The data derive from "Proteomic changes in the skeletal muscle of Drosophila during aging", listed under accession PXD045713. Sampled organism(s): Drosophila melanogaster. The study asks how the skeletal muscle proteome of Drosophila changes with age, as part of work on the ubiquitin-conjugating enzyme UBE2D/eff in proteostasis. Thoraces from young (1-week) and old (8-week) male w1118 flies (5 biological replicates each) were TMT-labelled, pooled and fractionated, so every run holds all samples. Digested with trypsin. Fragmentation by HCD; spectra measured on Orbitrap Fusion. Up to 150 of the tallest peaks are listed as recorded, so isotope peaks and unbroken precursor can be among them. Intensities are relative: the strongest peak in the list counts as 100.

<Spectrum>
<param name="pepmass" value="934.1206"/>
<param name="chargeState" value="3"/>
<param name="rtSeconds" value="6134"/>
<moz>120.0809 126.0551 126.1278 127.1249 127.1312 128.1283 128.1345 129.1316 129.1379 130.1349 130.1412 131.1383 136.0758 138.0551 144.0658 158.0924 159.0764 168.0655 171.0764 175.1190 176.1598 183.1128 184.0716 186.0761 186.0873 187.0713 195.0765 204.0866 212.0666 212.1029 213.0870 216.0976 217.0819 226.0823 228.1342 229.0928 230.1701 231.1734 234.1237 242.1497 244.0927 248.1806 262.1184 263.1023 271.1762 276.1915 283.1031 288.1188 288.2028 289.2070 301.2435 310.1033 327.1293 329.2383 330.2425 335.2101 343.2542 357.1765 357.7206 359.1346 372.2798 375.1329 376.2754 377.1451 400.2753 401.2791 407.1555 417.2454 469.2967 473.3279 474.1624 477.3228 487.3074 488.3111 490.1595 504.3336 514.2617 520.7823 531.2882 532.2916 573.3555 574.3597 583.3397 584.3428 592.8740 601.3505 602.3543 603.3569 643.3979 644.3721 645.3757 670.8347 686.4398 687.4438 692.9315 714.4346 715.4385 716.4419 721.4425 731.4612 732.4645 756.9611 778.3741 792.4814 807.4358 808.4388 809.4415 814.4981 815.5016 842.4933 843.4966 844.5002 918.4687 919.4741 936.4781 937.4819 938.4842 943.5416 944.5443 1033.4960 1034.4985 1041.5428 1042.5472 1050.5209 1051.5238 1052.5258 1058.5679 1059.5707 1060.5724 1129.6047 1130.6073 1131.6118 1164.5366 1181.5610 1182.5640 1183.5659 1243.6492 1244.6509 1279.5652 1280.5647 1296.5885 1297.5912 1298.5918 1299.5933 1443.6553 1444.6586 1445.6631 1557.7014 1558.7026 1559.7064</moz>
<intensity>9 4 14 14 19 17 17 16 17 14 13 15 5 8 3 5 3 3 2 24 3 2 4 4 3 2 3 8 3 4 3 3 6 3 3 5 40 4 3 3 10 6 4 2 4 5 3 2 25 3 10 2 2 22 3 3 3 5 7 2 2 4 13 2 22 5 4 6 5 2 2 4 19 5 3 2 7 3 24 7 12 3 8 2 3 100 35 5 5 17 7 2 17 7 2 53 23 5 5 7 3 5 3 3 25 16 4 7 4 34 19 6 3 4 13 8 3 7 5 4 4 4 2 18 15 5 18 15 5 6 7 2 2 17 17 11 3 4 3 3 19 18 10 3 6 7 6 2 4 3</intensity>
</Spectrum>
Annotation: 120.0809 = immonium F, 126.1278 = reporter ion, 127.1249 = reporter ion, 127.1312 = reporter ion, 128.1283 = reporter ion, 128.1345 = reporter ion, 129.1316 = reporter ion, 129.1379 = reporter ion, 130.1349 = reporter ion, 130.1412 = reporter ion, 131.1383 = reporter ion, 136.0758 = immonium Y, 158.0924 = y1-NH3+, 159.0764 = internal AS, 175.1190 = y1+, 186.0873 = internal AN, 187.0713 = internal DA, 216.0976 = internal NE-CO, 217.0819 = internal TD, 226.0823 = internal NE-H2O, 228.1342 = internal NL, 229.0928 = internal NN, 230.1701 = tag ion, 231.1734 = tag ion isotope, 234.1237 = internal NF-CO, 242.1497 = internal LQ, 244.0927 = internal NE, 262.1184 = internal NF, 263.1023 = internal FD, 271.1762 = y2-NH3+, 288.1188 = internal TDA, 288.2028 = y2+, 289.2070 = y2+ isotope, 301.2435 = a1+, 329.2383 = b1+, 330.2425 = b1+ isotope, 357.1765 = internal INE, 372.2798 = a2+, 375.1329 = internal MNE, 377.1451 = internal NFD, 400.2753 = b2+, 401.2791 = b2+ isotope, 407.1555 = internal NEY, 417.2454 = y3+, 469.2967 = b3-H2O+, 487.3074 = b3+, 488.3111 = b3+ isotope, 490.1595 = internal DMNE, 514.2617 = y4-NH3+, 531.2882 = y4+, 532.2916 = y4+ isotope, 573.3555 = a4+, 574.3597 = a4+ isotope, 583.3397 = b4-H2O+, 584.3428 = b4-H2O+ isotope, 601.3505 = b4+, 602.3543 = b4+ isotope, 603.3569 = b4+ 2nd isotope, 644.3721 = y5+, 645.3757 = y5+ isotope, 686.4398 = a5+, 687.4438 = a5+ isotope, 714.4346 = b5+, 715.4385 = b5+ isotope, 716.4419 = b5+ 2nd isotope, 807.4358 = y6+, 808.4388 = y6+ isotope, 809.4415 = y6+ 2nd isotope, 814.4981 = a6+, 815.5016 = a6+ isotope, 842.4933 = b6+, 843.4966 = b6+ isotope, 844.5002 = b6+ 2nd isotope, 918.4687 = y7-H2O+, 919.4741 = y7-H2O+ isotope, 936.4781 = y7+, 937.4819 = y7+ isotope, 938.4842 = y7+ 2nd isotope, 943.5416 = b7+, 944.5443 = b7+ isotope, 1033.4960 = y8-NH3+, 1034.4985 = y8-NH3+ isotope, 1041.5428 = b8-NH3+, 1042.5472 = b8-NH3+ isotope, 1050.5209 = y8+, 1051.5238 = y8+ isotope, 1052.5258 = y8+ 2nd isotope, 1058.5679 = b8+, 1059.5707 = b8+ isotope, 1060.5724 = b8+ 2nd isotope, 1129.6047 = b9+, 1130.6073 = b9+ isotope, 1131.6118 = b9+ 2nd isotope, 1164.5366 = y9-NH3+, 1181.5610 = y9+, 1182.5640 = y9+ isotope, 1183.5659 = y9+ 2nd isotope, 1243.6492 = b10+, 1244.6509 = b10+ isotope, 1279.5652 = y10-NH3+, 1280.5647 = y10-NH3+ isotope, 1296.5885 = y10+, 1297.5912 = y10+ isotope, 1298.5918 = y10+ 2nd isotope, 1299.5933 = y10+ 3rd isotope, 1443.6553 = y11+, 1444.6586 = y11+ isotope, 1445.6631 = y11+ 2nd isotope, 1557.7014 = y12+, 1558.7026 = y12+ isotope, 1559.7064 = y12+ 2nd isotope
Sequences that fit:
1. (+229.16)-VASNLQTDANNFDMNEYINELR: very high, 99%
Molecular formula: C116[13C]4H187N32[15N]O42S
Calculated monoisotopic mass: 2799.3337 Da
Mass error: +2.3 ppm
Share of listed intensity explained: 89%
Protein match: Importin subunit beta (Fs(2)Ket, O18388)
Protein positions: 747-768
Taxon: Drosophila melanogaster
Order not fixed by the main ion series: none